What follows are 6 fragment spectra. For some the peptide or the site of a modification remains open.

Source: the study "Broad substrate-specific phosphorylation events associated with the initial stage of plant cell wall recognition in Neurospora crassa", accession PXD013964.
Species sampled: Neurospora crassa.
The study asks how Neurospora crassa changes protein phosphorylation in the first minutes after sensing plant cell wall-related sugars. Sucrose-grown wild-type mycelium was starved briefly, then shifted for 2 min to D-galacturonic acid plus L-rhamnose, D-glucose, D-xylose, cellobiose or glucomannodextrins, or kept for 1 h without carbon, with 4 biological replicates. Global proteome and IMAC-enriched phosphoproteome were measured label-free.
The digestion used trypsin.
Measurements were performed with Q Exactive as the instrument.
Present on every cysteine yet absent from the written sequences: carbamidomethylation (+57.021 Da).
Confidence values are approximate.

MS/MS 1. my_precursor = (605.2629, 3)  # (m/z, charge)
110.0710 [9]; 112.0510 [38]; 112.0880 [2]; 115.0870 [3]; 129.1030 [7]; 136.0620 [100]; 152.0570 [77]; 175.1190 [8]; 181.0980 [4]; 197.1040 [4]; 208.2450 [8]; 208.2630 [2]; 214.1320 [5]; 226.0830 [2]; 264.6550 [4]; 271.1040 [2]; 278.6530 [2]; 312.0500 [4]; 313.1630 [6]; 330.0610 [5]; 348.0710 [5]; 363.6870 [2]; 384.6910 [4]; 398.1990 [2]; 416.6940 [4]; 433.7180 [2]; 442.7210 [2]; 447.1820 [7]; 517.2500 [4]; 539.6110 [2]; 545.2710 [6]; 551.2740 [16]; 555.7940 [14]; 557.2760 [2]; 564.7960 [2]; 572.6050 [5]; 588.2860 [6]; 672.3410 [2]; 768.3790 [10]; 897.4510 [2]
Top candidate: NRRES(+79.97)TSAPM(+15.99)AGGNNR
ID confidence: favoured
Alternatives: NRREST(+79.97)SAPM(+15.99)AGGNNR (outside chance)
Taxon: Neurospora crassa
Peak identities under the best match: 768.38 -> y8-CH4SO; 175.12 -> y1; 447.18 -> b7-H2O^2+; 588.29 -> y6; 313.16 -> b5-H3PO4^2+; 214.13 -> b3^2+; 572.61 -> precursor-H3PO4^3+; 416.69 -> y8^2+; 384.69 -> y8-CH4SO^2+; 517.25 -> y5; 363.69 -> b6-H3PO4^2+; 278.65 -> b4^2+; 112.09 -> imm R-NH3; 442.72 -> b8-H3PO4^2+

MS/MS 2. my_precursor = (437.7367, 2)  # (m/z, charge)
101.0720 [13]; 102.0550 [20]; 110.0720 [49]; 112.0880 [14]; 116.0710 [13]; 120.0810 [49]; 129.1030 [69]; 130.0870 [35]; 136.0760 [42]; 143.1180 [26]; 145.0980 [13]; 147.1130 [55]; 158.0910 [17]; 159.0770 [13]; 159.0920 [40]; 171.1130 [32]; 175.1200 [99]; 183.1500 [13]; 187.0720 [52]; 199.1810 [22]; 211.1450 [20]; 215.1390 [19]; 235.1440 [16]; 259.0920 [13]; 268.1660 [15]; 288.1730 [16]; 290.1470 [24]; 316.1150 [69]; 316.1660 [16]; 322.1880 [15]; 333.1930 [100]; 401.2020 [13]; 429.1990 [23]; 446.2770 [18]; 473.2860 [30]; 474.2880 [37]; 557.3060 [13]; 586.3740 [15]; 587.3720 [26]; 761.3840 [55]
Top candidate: LGEEIWK
ID confidence: secure
Alternatives: none
Mods: none
Backbone bonds with an ion: 5 of 6
Taxon: Neurospora crassa
Peak identities: 333.19 -> y2; 316.12 -> internal GEE; 129.10 -> y1-H2O; 147.11 -> y1; 761.38 -> y6; 159.09 -> imm W; 130.09 -> y1-NH3; 171.11 -> b2; 143.12 -> a2; 429.20 -> b4; 102.06 -> imm E; 446.28 -> y3; 316.17 -> y2-NH3; 557.31 -> y4-H2O; 401.20 -> a4

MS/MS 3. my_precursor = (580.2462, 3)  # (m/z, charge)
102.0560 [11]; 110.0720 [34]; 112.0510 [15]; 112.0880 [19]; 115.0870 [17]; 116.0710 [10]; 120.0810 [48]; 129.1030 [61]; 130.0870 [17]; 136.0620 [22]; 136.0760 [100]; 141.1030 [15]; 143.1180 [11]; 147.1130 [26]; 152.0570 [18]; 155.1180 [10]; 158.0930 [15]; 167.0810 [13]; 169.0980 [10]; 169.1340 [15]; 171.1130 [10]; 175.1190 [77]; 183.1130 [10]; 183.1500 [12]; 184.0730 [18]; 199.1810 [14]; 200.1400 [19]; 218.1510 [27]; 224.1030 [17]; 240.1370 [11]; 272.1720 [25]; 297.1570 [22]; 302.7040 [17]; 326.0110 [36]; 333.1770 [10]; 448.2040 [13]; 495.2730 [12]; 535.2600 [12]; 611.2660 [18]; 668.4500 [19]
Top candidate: NLS(+79.97)IDEYNVYDDAK
ID confidence: favoured
Alternatives: NLSIDEY(+79.97)NVYDDAK (outside chance)
Taxon: Neurospora crassa
Peak identities under the best match: 136.08 -> imm Y; 129.10 -> y1-H2O; 218.15 -> y2; 147.11 -> y1; 297.16 -> b3-H3PO4; 200.14 -> a2; 611.27 -> y5; 130.09 -> y1-NH3; 448.20 -> y4; 102.06 -> imm E; 333.18 -> y3

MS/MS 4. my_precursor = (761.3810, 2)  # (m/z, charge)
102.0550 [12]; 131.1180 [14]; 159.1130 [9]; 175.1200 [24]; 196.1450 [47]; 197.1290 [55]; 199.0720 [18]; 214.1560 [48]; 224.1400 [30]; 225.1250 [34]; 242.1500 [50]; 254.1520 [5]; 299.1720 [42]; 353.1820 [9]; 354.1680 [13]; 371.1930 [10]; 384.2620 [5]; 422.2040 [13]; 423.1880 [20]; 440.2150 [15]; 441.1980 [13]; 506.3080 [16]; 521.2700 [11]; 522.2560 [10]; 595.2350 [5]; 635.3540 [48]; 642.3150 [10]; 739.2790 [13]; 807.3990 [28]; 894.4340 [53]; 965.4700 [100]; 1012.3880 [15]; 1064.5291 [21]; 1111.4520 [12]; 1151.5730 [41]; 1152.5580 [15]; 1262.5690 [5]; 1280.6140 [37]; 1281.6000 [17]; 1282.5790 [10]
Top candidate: QLESVASGDEFLAR
ID confidence: secure
Alternatives: none
Mods: none
Backbone bonds with an ion: 9 of 13
Taxon: Neurospora crassa
Peak identities: 965.47 -> y9; 894.43 -> y8; 242.15 -> b2; 635.35 -> y5; 214.16 -> a2; 1151.57 -> y11; 1280.61 -> y12; 225.13 -> b2-NH3; 224.14 -> b2-H2O; 807.40 -> y7; 175.12 -> y1; 1064.53 -> y10; 506.31 -> y4; 440.22 -> b4-H2O; 354.17 -> b3-NH3; 441.20 -> b4-NH3; 102.06 -> imm E; 371.19 -> b3; 353.18 -> b3-H2O

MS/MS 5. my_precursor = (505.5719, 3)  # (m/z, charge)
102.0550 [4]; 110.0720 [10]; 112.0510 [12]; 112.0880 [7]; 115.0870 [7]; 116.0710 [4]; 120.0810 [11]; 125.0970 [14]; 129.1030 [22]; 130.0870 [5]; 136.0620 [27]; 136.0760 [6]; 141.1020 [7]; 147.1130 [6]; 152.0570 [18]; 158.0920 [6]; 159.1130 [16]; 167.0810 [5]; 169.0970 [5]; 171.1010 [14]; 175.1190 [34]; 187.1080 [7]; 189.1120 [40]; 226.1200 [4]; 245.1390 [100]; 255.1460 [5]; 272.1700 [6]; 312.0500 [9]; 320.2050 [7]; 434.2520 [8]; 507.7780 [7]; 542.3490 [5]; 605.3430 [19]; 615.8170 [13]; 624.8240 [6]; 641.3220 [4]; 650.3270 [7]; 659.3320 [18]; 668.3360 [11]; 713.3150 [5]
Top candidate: VSSESPRS(+79.97)PSFVR
ID confidence: uncertain
Alternatives: VSSES(+79.97)PRSPSFVR (outside chance)
Taxon: Neurospora crassa
Peak identities under the best match: 175.12 -> y1; 605.34 -> y5; 659.33 -> y12-H3PO4^2+; 159.11 -> a2; 615.82 -> y11-H3PO4^2+; 120.08 -> imm F; 187.11 -> b2; 112.09 -> imm R-NH3; 507.78 -> y9-H3PO4^2+; 158.09 -> y1-NH3; 169.10 -> b2-H2O; 102.06 -> imm E

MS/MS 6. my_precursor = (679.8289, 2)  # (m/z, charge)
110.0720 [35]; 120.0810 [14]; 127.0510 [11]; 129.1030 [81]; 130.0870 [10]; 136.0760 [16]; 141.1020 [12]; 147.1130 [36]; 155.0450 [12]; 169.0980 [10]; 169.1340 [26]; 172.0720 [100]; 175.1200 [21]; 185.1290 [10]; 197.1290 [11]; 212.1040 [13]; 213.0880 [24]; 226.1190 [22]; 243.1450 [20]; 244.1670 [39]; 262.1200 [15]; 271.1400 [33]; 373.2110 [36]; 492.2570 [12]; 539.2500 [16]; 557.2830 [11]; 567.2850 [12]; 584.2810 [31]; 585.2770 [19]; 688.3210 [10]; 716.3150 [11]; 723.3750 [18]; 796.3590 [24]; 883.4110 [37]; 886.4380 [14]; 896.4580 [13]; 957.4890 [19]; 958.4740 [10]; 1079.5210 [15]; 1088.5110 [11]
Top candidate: GNVMATQFHPEK
ID confidence: secure
Alternatives: none
Mods: none
Backbone bonds with an ion: 6 of 11
Taxon: Neurospora crassa
Peak identities: 172.07 -> b2; 129.10 -> y1-H2O; 147.11 -> y1; 373.21 -> y3; 110.07 -> imm H; 271.14 -> b3; 243.15 -> a3; 957.49 -> y8; 120.08 -> imm F; 886.44 -> y7; 155.05 -> b2-NH3; 492.26 -> y4-H2O; 1088.51 -> y9; 130.09 -> y1-NH3